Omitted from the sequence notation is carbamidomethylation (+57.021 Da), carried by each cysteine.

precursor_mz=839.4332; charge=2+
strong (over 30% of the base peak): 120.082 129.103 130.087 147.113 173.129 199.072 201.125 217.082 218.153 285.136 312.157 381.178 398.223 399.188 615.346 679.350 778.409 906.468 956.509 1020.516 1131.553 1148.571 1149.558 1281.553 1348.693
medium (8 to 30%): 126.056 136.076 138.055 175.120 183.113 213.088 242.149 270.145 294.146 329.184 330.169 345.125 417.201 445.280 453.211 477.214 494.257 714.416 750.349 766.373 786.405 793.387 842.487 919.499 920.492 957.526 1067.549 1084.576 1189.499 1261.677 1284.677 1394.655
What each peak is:
129.103  y1-H2O
130.087  y1-NH3
147.113  y1
199.072  b2-H2O
201.125  y2-NH3
217.082  b2
218.153  y2
242.149  internal LQ
312.157  b3-H2O
329.184  internal SLQ
330.169  b3
399.188  b4-H2O
417.201  b4
445.280  y4
615.346  y6-CH4SO
679.350  y6
714.416  y7-CH4SO
778.409  y7
906.468  y8
1020.516  y9
1084.576  y10-CH4SO
1131.553  y10-NH3
1148.571  y10
1261.677  y11
1348.693  y12
Candidate sequences: {"ESISLQNQVSM[Oxidation]NLAK": "99%"}
Formula: C69H120N20O26S; Calculated mass: 1676.8403 Da; Intensity explained: 57%; Bond coverage: 11 of 14; Observed mass: 1676.852 Da

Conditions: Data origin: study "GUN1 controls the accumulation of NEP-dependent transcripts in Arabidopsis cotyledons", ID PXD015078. In terms of species, the sample is from Arabidopsis thaliana. Sample conditions: strain: Col-0; genotype: wild type; material: seedlings (cotyledons); treatment: none (no lincomycin); time: 6 days after sowing; extract: soluble protein fraction. The digest was prepared with trypsin. The mass spectrometer was Q Exactive.